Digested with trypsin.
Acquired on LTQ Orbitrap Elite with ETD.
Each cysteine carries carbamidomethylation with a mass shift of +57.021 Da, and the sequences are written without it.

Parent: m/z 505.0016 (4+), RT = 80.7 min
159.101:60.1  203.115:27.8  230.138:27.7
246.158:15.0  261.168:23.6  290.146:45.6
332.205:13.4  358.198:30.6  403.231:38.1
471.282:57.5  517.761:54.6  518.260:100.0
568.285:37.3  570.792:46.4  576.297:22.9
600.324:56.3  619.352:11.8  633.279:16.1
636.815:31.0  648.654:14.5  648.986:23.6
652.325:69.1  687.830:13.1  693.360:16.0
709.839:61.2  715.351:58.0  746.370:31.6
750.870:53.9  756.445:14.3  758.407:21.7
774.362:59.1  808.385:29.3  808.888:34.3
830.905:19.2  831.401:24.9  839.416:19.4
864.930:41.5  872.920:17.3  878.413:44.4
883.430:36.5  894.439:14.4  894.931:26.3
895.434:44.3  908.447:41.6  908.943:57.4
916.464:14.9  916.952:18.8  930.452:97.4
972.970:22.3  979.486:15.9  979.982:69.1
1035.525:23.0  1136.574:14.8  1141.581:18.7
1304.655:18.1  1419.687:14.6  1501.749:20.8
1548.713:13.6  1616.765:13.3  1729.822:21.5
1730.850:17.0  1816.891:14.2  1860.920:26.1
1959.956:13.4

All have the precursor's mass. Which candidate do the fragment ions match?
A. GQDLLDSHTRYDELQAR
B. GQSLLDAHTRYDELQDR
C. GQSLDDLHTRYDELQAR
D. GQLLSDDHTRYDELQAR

C. Ion matches (c and z): 22 for A, 11 for B, 30 for C and 22 for D.

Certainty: near certain, 99%
Fragment annotation:
246.158	y(2)
894.439	y(7)
1959.956	y(16)
159.101	z(1)
230.138	z(2)
358.198	z(3)
471.282	z(4)
600.324	z(5)
715.351	z(6)
878.413	z(7)
517.761	z(8)²⁺
568.285	z(9)²⁺
636.815	z(10)²⁺
693.360	z(11)²⁺
750.870	z(12)²⁺
808.385	z(13)²⁺
864.930	z(14)²⁺
908.447	z(15)²⁺
648.654	z(16)³⁺
203.115	c(2)
290.146	c(3)
403.231	c(4)
518.260	c(5)
633.279	c(6)
746.370	c(7)
883.430	c(8)
570.792	c(10)²⁺
652.325	c(11)²⁺
709.839	c(12)²⁺
774.362	c(13)²⁺
830.905	c(14)²⁺
894.931	c(15)²⁺
930.452	c(16)²⁺
1035.525	z(8)+H
1136.574	z(9)+H
1501.749	z(12)+H
1616.765	z(13)+H
1816.891	z(15)+H
648.986	z(16)³⁺ 13C
808.888	z(13)²⁺ 13C
831.401	c(14)²⁺ 13C
895.434	c(15)²⁺ 13C
908.943	z(15)²⁺ 13C